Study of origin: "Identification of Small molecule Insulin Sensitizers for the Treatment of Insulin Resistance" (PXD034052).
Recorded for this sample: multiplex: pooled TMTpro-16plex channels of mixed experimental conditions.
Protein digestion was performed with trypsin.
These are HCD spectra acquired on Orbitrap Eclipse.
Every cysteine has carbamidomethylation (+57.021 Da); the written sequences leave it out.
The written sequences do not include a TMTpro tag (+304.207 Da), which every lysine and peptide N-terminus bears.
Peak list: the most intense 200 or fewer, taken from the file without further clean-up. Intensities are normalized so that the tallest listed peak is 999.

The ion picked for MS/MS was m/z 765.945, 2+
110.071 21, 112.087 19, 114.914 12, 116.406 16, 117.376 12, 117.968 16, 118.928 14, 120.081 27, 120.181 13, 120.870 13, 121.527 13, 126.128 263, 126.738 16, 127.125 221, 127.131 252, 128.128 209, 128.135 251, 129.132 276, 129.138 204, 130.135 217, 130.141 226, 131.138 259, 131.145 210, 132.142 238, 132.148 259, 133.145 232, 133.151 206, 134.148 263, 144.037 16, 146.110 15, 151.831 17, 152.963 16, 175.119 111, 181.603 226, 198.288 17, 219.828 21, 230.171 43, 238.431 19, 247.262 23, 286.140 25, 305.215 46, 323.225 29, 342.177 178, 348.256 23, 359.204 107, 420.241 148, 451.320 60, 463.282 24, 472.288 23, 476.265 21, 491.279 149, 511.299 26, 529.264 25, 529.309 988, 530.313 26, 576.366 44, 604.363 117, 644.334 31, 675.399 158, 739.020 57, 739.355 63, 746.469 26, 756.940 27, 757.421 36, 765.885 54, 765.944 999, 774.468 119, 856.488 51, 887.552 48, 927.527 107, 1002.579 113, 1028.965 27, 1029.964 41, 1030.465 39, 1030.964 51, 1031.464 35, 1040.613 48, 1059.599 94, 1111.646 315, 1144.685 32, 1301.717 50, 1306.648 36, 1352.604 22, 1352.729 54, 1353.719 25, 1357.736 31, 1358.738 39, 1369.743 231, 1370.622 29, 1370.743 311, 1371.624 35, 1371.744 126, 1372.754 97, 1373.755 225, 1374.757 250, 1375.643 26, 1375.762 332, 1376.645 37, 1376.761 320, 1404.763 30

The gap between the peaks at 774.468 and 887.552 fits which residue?
The residue matching the gap of 113.084 is leucine or isoleucine (L/I), residue mass 113.084.

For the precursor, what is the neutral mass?
1529.875 Da, calculated as (m/z − 1.00728) × 2.

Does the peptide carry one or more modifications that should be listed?
No, there is none to report.

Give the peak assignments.
y1 at 175.119; y3 at 359.204; y4 at 472.288; y5 at 529.309; y6 at 644.334; y7 at 757.421; y8 at 856.488; y9 at 927.527; y10 at 1040.613; y11 at 1111.646; b1 at 420.241; b2 at 491.279; b3 at 604.363; b4 at 675.399; b5 at 774.468; b6 at 887.552; b7 at 1002.579; b8 at 1059.599; y3-NH3 at 342.177; y5-H2O at 511.299; a2 at 463.282; a3 at 576.366; a5 at 746.469; p-H2O 2+ at 756.940; p 2+ at 765.944; internal-LDG at 286.140; Imm-R-NH3 at 112.087; tag ion at 305.215; tag reporter at 126.128; tag reporter at 127.125; tag reporter at 127.131; tag reporter at 128.128; tag reporter at 128.135; tag reporter at 129.132; tag reporter at 129.138; tag reporter at 130.135; tag reporter at 130.141; tag reporter at 131.138; tag reporter at 131.145; tag reporter at 132.142; tag reporter at 132.148; tag reporter at 133.145; tag reporter at 133.151; tag reporter at 134.148; y5 isotope at 530.313

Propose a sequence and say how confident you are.
DAIAVLDGIPSR
Confidence: confident
Not ruled out: none

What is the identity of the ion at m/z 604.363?
At m/z 604.363 the ion is b3, which denotes the first 3 residues (DAI), charge 1+.

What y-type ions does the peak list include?
y1, y3, y4, y5, y6, y7, y8, y9, y10 and y11.